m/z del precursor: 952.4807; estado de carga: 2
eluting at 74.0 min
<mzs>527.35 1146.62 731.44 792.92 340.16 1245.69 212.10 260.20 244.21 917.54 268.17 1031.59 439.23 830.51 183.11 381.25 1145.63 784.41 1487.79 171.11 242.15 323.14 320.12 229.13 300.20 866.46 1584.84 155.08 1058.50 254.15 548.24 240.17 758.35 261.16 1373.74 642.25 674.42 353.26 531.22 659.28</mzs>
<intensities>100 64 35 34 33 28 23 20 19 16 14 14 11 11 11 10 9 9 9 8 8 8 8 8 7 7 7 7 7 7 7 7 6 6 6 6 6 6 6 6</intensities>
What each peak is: 260.20 y2, 527.35 y5, 674.42 y6, 731.44 y7, 830.51 y8, 917.54 y9, 1031.59 y10, 1146.62 y11, 1245.69 y12, 1373.74 y13, 1487.79 y14, 1584.84 y15, 792.92 y15^2, 866.46 y16^2, 320.12 b3, 531.22 b5, 659.28 b6, 758.35 b7, 784.41 y15-NH3^2, 642.25 b6-NH3, 155.08 int(PG), 171.11 int(GI), 212.10 int(PN), 268.17 int(PGI), 340.16 int(PNQ), 381.25 int(PGIL), 439.23 int(PNQV)
Peptide call: GDFPNQVN[+0.9840]NSVGFPGILK
Assignment confidence: 0.95
Alternatives: none
Chemical formula: C86H130N22O27; Calculated monoisotopic mass: 1902.9476 Da; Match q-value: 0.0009; Neutral mass: 1902.947 Da; Order not shown by the fragments: G1-D2, P14-I16, L17-K18

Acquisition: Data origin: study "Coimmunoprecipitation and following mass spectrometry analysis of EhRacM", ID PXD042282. Origin (species): Entamoeba histolytica HM-1:IMSS. Experimental condition: strain: HM-1:IMSS; material: trophozoites; genotype: HA-EhRacM overexpression; treatment: DSP crosslinking; medium: BIS medium; extract: anti-HA co-immunoprecipitation eluate. The proteins were cleaved with trypsin. Instrument: Orbitrap Fusion Lumos.